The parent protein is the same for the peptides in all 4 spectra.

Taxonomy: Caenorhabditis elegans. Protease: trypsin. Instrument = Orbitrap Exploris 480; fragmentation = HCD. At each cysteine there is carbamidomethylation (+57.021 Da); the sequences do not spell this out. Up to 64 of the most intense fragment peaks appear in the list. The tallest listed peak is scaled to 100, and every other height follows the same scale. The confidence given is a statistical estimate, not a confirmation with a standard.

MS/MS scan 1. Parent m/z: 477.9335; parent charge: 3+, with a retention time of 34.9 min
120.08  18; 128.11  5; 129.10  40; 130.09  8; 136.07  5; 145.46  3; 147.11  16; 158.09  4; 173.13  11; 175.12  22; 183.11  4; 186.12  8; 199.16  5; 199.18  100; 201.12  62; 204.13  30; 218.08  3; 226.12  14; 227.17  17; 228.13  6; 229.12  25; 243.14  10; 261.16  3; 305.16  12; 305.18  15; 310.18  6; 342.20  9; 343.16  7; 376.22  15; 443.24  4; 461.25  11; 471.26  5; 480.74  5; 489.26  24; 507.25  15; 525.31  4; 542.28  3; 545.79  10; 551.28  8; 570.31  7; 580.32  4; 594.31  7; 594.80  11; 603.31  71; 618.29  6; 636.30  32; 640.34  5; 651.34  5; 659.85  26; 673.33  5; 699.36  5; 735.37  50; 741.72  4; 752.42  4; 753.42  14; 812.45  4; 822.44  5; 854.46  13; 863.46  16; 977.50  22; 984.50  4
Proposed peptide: IIDINKVEMATGK
Assignment confidence: 99%
Peak annotations:
m/z 199.18: a2
m/z 603.31: y11++
m/z 201.12: int ID-CO
m/z 735.37: y7
m/z 129.10: y1-H2O
m/z 636.30: y6
m/z 204.13: y2
m/z 659.85: y12++
m/z 229.12: int ID
m/z 489.26: y9++
m/z 977.50: y9
m/z 227.17: b2
m/z 147.11: y1
m/z 863.46: y8
m/z 507.25: y5
m/z 376.22: y4
m/z 305.18: y3
m/z 594.80: y11-NH3++
m/z 545.79: y10++
m/z 243.14: int NK
m/z 342.20: b3
m/z 130.09: y1-NH3
m/z 186.12: y2-H2O
m/z 343.16: int DIN
m/z 594.31: y11-H2O++
m/z 618.29: y6-H2O
m/z 228.13: int IN
m/z 651.34: y12-NH3++
m/z 480.74: y9-NH3++
m/z 471.26: int DINK

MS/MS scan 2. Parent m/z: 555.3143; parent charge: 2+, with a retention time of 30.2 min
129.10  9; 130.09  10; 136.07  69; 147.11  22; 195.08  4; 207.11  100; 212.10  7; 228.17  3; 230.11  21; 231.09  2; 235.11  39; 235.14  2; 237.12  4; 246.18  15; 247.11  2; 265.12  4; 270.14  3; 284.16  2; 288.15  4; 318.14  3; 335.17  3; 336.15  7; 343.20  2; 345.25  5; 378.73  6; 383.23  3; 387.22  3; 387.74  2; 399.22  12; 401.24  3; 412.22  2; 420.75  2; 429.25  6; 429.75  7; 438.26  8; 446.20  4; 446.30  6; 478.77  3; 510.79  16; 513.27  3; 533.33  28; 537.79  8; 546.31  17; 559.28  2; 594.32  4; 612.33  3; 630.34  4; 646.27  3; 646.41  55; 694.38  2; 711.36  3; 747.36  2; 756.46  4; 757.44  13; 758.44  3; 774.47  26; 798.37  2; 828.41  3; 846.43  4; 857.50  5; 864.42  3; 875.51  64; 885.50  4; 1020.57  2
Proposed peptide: AYTQLSTVVK
Assignment confidence: 99%
Peak annotations:
m/z 207.11: a2
m/z 136.07: Imm-Y
m/z 875.51: y8
m/z 646.41: y6
m/z 235.11: b2
m/z 533.33: y5
m/z 774.47: y7
m/z 147.11: y1
m/z 230.11: int TQ
m/z 546.31: p-H2O++
m/z 510.79: y9-H2O++
m/z 246.18: y2
m/z 757.44: y7-NH3
m/z 130.09: y1-NH3
m/z 129.10: y1-H2O
m/z 438.26: y8++
m/z 336.15: b3
m/z 212.10: int TQ-H2O
m/z 429.75: y8-NH3++
m/z 446.30: y4
m/z 378.73: y7-H2O++
m/z 429.25: y8-H2O++
m/z 345.25: y3
m/z 446.20: b4-H2O
m/z 265.12: int YT
m/z 237.12: int YT-CO
m/z 846.43: b8-H2O
m/z 756.46: y7-H2O
m/z 288.15: int STV
m/z 270.14: int STV-H2O
m/z 228.17: y2-H2O
m/z 387.22: int STVV
m/z 401.24: int LSTV
m/z 318.14: b3-H2O
m/z 559.28: b5-H2O
m/z 343.20: int TQL
m/z 387.74: y7++
m/z 247.11: int YT-H2O
m/z 747.36: b7-H2O
m/z 1020.57: y9-H2O

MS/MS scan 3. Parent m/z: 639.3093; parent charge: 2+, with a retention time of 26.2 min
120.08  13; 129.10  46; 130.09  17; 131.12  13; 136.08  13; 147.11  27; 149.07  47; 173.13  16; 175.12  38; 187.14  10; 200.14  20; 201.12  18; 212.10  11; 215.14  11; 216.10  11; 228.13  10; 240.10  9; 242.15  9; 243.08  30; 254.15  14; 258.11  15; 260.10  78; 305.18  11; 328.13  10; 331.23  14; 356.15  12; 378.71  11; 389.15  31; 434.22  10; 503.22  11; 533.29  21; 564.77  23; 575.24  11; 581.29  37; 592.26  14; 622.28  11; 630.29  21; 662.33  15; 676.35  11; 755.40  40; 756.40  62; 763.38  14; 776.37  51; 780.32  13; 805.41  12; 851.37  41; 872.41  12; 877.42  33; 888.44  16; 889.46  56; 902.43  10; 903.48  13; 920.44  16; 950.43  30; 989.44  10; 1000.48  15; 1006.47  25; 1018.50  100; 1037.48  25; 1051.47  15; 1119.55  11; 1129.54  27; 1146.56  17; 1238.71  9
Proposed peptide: MQELNESDALK
Assignment confidence: 90%
Peak annotations:
m/z 1018.50: y9
m/z 260.10: b2
m/z 889.46: y8
m/z 776.37: y7
m/z 129.10: y1-H2O
m/z 389.15: b3
m/z 243.08: b2-NH3
m/z 1129.54: y10-NH3
m/z 147.11: y1
m/z 564.77: y10-H2O++
m/z 630.29: p-H2O++
m/z 533.29: y5
m/z 130.09: y1-NH3
m/z 1146.56: y10
m/z 1000.48: y9-H2O
m/z 662.33: y6
m/z 331.23: y3

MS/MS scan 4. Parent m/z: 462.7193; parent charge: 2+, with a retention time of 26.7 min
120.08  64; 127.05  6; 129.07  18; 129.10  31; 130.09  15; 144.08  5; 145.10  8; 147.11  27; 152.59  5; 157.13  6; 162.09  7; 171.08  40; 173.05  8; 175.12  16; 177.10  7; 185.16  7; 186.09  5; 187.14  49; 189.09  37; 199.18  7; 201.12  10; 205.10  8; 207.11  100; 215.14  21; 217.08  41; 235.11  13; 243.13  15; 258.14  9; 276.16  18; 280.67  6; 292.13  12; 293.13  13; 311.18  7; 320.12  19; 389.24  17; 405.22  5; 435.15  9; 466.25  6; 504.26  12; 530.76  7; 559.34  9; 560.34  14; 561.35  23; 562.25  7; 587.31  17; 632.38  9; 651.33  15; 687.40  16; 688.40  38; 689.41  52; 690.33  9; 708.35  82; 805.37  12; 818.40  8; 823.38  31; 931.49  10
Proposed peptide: TDGFDLEK
Assignment confidence: 99%
Peak annotations:
m/z 708.35: y6
m/z 120.08: Imm-F
m/z 217.08: b2
m/z 189.09: a2
m/z 823.38: y7
m/z 129.10: y1-H2O
m/z 147.11: y1
m/z 320.12: int DGF
m/z 276.16: y2
m/z 389.24: y3
m/z 130.09: y1-NH3
m/z 651.33: y5
m/z 805.37: y7-H2O
m/z 504.26: y4
m/z 435.15: int DGFD
m/z 258.14: y2-H2O

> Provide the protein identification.
Probable mitochondrial import inner membrane translocase subunit tin-44 (tin-44, O02161).

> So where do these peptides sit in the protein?
MQELNESDALK (67-77), TDGFDLEK (188-195), AYTQLSTVVK (319-328), IIDINKVEMATGK (342-354).

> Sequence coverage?
The protein has 425 residues and they cover 42 of them (10%).